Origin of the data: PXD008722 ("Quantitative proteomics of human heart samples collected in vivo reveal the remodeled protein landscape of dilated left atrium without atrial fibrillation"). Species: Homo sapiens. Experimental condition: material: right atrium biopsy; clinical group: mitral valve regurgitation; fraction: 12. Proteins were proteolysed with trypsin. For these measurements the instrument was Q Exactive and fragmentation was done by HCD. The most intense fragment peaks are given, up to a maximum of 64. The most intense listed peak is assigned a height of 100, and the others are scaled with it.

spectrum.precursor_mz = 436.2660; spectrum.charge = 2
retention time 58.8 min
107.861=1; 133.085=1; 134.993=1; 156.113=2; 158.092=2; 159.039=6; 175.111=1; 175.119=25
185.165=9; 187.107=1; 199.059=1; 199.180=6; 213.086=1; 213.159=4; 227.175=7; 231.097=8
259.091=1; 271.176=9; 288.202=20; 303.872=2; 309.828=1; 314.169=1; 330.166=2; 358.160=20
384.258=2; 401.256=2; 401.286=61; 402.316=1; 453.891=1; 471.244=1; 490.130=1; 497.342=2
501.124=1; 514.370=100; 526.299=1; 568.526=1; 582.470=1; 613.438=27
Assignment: EEVLILR (0.99)
Molecular formula: C39H70N10O12 | Monoisotopic mass: 870.5175 Da | Cleavages seen: 5 of 6 | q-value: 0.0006 | Neutral mass: 870.517 Da | Residues the ladder does not order: none
Fragment matches:
  158.092 y1-NH3
  175.119 y1
  185.165 VL-CO internal
  199.180 LI-CO internal
  213.159 VL internal
  227.175 LI internal
  231.097 a2
  259.091 b2
  271.176 y2-NH3
  288.202 y2
  330.166 a3
  358.160 b3
  384.258 y3-NH3
  401.286 y3
  471.244 b4
  497.342 y4-NH3
  514.370 y4
  613.438 y5